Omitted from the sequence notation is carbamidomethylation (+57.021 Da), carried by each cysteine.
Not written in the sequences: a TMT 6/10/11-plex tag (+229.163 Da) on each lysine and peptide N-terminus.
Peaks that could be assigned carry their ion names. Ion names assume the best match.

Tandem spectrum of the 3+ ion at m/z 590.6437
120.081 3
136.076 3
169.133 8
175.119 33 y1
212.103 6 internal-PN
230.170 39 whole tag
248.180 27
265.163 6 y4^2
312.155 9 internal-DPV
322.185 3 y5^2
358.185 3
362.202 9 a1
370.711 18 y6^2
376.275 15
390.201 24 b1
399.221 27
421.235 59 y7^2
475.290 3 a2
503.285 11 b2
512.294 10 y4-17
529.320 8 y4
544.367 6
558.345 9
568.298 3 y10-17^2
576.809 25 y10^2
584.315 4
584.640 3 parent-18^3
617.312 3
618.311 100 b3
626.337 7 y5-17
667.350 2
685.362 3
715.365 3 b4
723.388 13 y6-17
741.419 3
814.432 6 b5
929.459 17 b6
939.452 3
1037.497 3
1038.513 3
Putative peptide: CLDPVDTPNPTRR 99%
Formula: C71[13C]4H125N22[15N]O24S | Calculated monoisotopic mass: 1768.9093 Da | Precursor error: -0.0 ppm | Intensity explained: 77% | Bond coverage: 10 of 12 | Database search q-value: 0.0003 | Protein match: Antileukoproteinase (SLPI, P03973) | Species: Homo sapiens | Order not shown by the fragments: P10-R12

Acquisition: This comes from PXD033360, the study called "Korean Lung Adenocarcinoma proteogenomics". Species sampled: Homo sapiens. The sample: material: lung tissue; clinical group: never-smoker lung adenocarcinoma without EGFR or ALK alteration; extract: tryptic peptides, high-pH reversed-phase fraction, global proteome; fraction: 5. Digest: trypsin. Instrument: Q Exactive; fragmentation: HCD.